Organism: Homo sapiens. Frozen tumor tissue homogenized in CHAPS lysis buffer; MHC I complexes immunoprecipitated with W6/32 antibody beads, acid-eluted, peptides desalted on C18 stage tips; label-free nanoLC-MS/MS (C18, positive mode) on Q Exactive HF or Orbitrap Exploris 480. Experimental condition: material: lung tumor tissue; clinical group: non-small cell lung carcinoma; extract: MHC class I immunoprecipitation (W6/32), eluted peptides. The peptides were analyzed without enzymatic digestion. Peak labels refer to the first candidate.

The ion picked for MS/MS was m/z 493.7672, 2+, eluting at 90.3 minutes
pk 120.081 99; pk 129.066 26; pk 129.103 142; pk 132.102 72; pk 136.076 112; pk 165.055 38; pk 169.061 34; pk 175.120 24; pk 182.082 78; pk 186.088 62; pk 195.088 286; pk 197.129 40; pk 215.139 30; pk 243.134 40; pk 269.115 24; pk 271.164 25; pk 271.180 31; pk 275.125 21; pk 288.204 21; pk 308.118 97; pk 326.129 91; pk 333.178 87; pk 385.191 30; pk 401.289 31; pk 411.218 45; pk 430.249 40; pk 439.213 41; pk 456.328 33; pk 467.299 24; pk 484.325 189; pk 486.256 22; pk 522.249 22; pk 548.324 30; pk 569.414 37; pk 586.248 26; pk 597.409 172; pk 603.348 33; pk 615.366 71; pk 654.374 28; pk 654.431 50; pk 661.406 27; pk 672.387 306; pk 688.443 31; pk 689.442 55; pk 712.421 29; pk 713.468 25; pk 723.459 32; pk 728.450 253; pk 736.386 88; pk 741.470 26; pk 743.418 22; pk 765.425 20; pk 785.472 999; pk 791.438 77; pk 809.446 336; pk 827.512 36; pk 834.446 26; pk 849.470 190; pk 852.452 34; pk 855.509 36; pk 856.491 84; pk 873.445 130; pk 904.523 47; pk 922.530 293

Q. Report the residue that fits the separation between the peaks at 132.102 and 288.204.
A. A gap of 156.102 fits arginine (R), residue mass 156.101.

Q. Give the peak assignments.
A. {"132.102": "y_1 +I", "288.204": "y_2 +R", "401.289": "y_3 +L", "548.324": "y_4 +M(ox)", "661.406": "y_5 +I", "849.470": "y_7 +GM", "195.088": "b_2 +HG", "326.129": "b_3 +M", "439.213": "b_4 +I", "586.248": "b_5 +M(ox)", "271.180": "y_2-NH3", "484.325": "y_4-CH4SO", "597.409": "y_5-CH4SO", "728.450": "y_6-CH4SO", "785.472": "y_7-CH4SO", "308.118": "b_3-H2O", "522.249": "b_5-CH4SO", "791.438": "b_7-CH4SO", "411.218": "a_4"}

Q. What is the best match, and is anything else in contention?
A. HGMIM(ox)LRI
Posterior probability: 99%